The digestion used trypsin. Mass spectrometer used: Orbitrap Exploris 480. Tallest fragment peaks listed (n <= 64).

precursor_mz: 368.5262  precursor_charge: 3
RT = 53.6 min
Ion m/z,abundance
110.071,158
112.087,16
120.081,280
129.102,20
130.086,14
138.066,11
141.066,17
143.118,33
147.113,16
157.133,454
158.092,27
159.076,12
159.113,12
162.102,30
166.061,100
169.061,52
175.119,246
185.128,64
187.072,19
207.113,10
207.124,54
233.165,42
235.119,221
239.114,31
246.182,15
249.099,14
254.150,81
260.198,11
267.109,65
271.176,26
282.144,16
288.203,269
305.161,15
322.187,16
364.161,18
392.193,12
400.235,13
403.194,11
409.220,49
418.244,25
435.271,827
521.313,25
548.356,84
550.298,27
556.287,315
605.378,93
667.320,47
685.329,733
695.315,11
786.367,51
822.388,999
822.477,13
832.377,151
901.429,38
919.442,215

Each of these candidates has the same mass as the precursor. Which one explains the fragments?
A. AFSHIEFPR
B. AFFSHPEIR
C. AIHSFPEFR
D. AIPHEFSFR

Candidate D: AIPHEFSFR.

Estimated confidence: very strong, 99%
Assigned peaks: imm(H) 110.071, imm(R-NH3) 112.087, imm(F) 120.081, a2 157.133, y1-NH3 158.092, y1 175.119, b2 185.128, int(PH-CO) 207.124, int(PH) 235.119, int(HE-CO) 239.114, int(HE-H2O) 249.099, int(HE) 267.109, y2-NH3 305.161, y2 322.187, int(PHE) 364.161, y3-NH3 392.193, y3 409.220, y4 556.287, y5-H2O 667.320, y5 685.329, y6 822.388, y7-H2O 901.429, y7 919.442